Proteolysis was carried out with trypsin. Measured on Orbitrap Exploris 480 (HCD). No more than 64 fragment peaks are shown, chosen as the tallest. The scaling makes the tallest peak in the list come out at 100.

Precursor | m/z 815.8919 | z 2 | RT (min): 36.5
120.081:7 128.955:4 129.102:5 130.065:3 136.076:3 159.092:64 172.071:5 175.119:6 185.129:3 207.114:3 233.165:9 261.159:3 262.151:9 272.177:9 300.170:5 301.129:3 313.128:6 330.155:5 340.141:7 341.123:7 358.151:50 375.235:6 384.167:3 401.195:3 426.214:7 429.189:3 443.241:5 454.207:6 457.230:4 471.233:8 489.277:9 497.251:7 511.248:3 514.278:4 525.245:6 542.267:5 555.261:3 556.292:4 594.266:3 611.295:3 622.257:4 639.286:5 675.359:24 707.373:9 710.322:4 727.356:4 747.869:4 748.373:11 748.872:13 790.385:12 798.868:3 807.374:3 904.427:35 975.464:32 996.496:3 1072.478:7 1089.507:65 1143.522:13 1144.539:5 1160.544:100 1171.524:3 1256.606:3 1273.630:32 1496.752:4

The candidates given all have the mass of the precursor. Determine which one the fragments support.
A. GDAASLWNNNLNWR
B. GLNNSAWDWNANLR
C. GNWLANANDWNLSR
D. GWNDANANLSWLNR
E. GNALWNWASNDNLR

GNWLANANDWNLSR, option C.

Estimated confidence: 99%
Labelled peaks:
- 175.119: y1
- 262.151: y2
- 375.235: y3
- 489.277: y4
- 675.359: y5
- 790.385: y6
- 904.427: y7
- 975.464: y8
- 1089.507: y9
- 1160.544: y10
- 1273.630: y11
- 172.071: b2
- 358.151: b3
- 471.233: b4
- 542.267: b5
- 727.356: b7
- 1072.478: y9-NH3
- 1143.522: y10-NH3
- 1256.606: y11-NH3
- 340.141: b3-H2O
- 341.123: b3-NH3
- 454.207: b4-NH3
- 525.245: b5-NH3
- 639.286: b6-NH3
- 710.322: b7-NH3
- 330.155: a3
- 443.241: a4
- 514.278: a5
- 807.374: precursor-NH3^2
- 185.129: LA internal
- 272.177: WL-CO internal
- 300.170: WL internal
- 301.129: NW internal
- 159.092: immonium W